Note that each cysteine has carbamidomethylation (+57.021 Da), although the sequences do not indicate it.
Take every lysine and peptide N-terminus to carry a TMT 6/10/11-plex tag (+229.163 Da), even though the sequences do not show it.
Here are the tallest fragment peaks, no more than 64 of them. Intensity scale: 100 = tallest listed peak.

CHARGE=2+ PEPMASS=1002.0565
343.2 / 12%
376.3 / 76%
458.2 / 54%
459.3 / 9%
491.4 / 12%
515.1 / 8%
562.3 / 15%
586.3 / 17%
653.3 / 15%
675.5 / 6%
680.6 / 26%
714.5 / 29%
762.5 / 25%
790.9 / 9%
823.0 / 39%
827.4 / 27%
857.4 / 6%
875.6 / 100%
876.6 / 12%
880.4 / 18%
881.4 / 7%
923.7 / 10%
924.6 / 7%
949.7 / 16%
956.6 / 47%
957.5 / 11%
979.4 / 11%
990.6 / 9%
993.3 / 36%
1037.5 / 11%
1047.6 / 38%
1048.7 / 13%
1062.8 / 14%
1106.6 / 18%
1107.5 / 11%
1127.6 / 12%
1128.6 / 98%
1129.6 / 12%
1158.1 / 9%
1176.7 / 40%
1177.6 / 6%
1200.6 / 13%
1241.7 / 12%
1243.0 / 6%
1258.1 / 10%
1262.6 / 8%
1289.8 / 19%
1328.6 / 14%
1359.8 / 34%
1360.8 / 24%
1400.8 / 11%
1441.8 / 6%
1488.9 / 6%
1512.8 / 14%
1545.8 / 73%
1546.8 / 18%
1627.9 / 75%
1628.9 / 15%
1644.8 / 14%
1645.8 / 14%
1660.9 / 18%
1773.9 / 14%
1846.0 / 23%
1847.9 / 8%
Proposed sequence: LDGAQLEGDLSLADK (99%)
Elemental formula: C81[13C]8H149N19[15N]2O30; Bond coverage: 14 of 14; Protein match: Protein AHNAK2 (AHNAK2, Q8IVF2); Protein positions: 1635-1649
Explained peaks: 376.3 = y1+, 491.4 = y2+, 562.3 = y3+, 675.5 = y4+, 762.5 = y5+, 875.6 = y6+, 990.6 = y7+, 1047.6 = y8+, 1176.7 = y9+, 1289.8 = y10+, 1488.9 = y12+, 1545.8 = y13+, 1660.9 = y14+, 343.2 = b1+, 458.2 = b2+, 586.3 = b4+, 714.5 = b5+, 827.4 = b6+, 956.6 = b7+, 1128.6 = b9+, 1241.7 = b10+, 1328.6 = b11+, 1441.8 = b12+, 1512.8 = b13+, 1627.9 = b14+, 857.4 = y6-H2O+, 1400.8 = y11-NH3+, 993.3 = prec-H2O++, 459.3 = b2+ iso1, 876.6 = y6+ iso1, 957.5 = b7+ iso1, 1048.7 = y8+ iso1, 1129.6 = b9+ iso1, 1177.6 = y9+ iso1, 1546.8 = y13+ iso1, 1628.9 = b14+ iso1

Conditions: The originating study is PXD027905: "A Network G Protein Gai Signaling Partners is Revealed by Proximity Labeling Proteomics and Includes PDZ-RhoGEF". Sample species: Homo sapiens. Proteolysis was carried out with trypsin. The mass spectrometer used was Orbitrap Fusion, with CID as the fragmentation method. The fragment scans are low resolution (about ±0.5 m/z).